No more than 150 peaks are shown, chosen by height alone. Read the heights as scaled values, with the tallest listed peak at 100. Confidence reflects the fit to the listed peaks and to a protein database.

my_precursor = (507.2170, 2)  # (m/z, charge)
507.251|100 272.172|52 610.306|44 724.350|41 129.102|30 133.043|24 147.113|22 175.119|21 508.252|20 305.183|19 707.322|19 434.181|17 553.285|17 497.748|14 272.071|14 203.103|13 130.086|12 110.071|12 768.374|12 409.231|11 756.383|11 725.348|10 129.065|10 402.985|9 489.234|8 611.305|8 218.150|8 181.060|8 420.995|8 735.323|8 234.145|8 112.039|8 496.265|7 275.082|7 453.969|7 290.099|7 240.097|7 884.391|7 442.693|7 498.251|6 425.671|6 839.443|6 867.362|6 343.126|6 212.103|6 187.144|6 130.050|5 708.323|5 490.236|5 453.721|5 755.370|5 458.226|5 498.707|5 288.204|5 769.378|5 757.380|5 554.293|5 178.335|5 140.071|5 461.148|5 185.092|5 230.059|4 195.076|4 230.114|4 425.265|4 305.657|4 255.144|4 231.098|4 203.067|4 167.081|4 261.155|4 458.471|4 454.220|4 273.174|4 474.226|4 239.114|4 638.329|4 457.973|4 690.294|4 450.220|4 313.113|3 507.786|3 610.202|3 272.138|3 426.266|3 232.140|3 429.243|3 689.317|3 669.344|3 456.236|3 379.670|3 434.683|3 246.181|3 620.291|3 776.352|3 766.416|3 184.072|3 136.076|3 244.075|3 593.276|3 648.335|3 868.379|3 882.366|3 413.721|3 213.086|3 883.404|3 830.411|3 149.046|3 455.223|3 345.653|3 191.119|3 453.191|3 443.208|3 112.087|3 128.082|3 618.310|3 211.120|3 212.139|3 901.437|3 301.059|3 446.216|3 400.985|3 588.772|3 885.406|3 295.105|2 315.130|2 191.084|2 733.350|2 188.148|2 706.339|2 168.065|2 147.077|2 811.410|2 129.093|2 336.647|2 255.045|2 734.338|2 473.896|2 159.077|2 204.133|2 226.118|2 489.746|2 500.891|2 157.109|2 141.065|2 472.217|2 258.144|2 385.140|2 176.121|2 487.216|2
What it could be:
1. [+42.0106]-SC[+57.0215]NGGSHPR - 99%
Formula: C38H60N16O15S; Theoretical neutral mass: 1012.4145 Da; Mass error: +4.9 ppm; Intensity explained: 35%; From protein: Desmoplakin (DSP, P15924); Protein's organism: Homo sapiens; Residues the ladder does not order: none
Annotated peaks:
y2: 272.17
y6: 610.31
y7: 724.35
Imm-C(cam): 133.04
y1: 175.12
y7-NH3: 707.32
y8-NH3++: 434.18
y5: 553.29
b2-H2O: 272.07
Imm-H: 110.07
y3: 409.23
y7 13C: 725.35
y6 13C: 611.31
y4: 496.27
y8++: 442.69
y8-NH3: 867.36
b1: 130.05
y7-NH3 13C: 708.32
precursor-NH3++: 498.71
y5 13C: 554.29
b4: 461.15
y6++: 305.66
y2-NH3: 255.14
y2 13C: 273.17
y8-NH3++ 13C: 434.68
y6-NH3: 593.28
Imm-R-NH3: 112.09
y7-H2O: 706.34
y1-H2O: 157.11
y1 13C: 176.12

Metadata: Taxon: Homo sapiens. The proteins underwent trypsin digestion. Fragmentation by HCD; spectra measured on Orbitrap Fusion Lumos.